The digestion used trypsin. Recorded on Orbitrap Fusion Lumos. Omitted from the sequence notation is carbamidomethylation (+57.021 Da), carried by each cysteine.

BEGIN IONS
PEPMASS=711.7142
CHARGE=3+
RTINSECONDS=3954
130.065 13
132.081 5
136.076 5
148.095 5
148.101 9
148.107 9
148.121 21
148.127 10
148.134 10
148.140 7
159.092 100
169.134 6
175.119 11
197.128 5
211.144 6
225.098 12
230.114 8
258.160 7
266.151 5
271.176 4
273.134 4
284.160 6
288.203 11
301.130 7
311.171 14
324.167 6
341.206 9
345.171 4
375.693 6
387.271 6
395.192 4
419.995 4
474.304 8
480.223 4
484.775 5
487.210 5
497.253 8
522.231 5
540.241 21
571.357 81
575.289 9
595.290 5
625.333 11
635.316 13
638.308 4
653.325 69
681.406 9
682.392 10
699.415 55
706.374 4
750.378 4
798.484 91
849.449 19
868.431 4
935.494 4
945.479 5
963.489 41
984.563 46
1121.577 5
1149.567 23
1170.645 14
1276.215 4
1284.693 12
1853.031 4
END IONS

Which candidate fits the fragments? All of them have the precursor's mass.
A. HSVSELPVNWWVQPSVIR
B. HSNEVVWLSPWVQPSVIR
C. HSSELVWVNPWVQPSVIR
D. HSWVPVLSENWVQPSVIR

The answer is A. Compare the matched b and y ions: 20 for A, 11 for B, 12 for C and 12 for D.

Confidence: 99%
What each peak is: 175.119 -> y(1); 288.203 -> y(2); 387.271 -> y(3); 474.304 -> y(4); 571.357 -> y(5); 699.415 -> y(6); 798.484 -> y(7); 984.563 -> y(8); 1170.645 -> y(9); 1284.693 -> y(10); 225.098 -> b(2); 324.167 -> b(3); 540.241 -> b(5); 653.325 -> b(6); 750.378 -> b(7); 375.693 -> b(7)^2; 849.449 -> b(8); 963.489 -> b(9); 1149.567 -> b(10); 575.289 -> b(10)^2; 271.176 -> y(2)-NH3; 681.406 -> y(6)-H2O; 682.392 -> y(6)-NH3; 341.206 -> y(6)-H2O^2; 522.231 -> b(5)-H2O; 635.316 -> b(6)-H2O; 945.479 -> b(9)-H2O; 625.333 -> a(6); 935.494 -> a(9); 1121.577 -> a(10); 169.134 -> internal PV-CO; 197.128 -> internal PV; 211.144 -> internal LP; 266.151 -> internal PSV-H2O; 273.134 -> internal NW-CO; 284.160 -> internal PSV; 301.130 -> internal NW; 311.171 -> internal PVN; 487.210 -> internal NWW; 497.253 -> internal PVNW; 159.092 -> imm. W